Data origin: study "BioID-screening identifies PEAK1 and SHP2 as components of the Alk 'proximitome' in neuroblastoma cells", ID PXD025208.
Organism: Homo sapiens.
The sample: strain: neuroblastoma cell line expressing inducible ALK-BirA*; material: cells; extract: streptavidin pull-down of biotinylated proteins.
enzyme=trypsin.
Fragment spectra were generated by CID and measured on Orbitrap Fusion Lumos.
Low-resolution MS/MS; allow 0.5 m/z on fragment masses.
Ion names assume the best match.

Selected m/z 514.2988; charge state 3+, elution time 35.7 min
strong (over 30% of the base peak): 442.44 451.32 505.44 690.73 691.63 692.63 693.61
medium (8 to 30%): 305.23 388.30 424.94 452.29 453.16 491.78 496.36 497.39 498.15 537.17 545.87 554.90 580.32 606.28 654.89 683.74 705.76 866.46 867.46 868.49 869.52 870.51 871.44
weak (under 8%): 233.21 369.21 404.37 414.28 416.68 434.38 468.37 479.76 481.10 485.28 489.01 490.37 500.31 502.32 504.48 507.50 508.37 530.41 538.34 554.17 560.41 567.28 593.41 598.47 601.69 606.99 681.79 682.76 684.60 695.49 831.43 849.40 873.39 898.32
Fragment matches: 692.63 [y3+], 693.61 [y3+ M+1], 451.32 [y1+], 537.17 [b7-H2O++], 452.29 [y1+ M+1], 490.37 [y6++]
Top candidate: [TMTpro]-EQEASQLK[TMTpro] - 0.90
PTMs: a TMTpro tag on the N-terminus and a TMTpro tag on K8
Calculated monoisotopic mass: 1539.8754 Da
Explained intensity: 20%
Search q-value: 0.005
Neutral mass: 1539.875 Da
Stretches of unproven order: E1-Q2, E3-S5, Q6-L7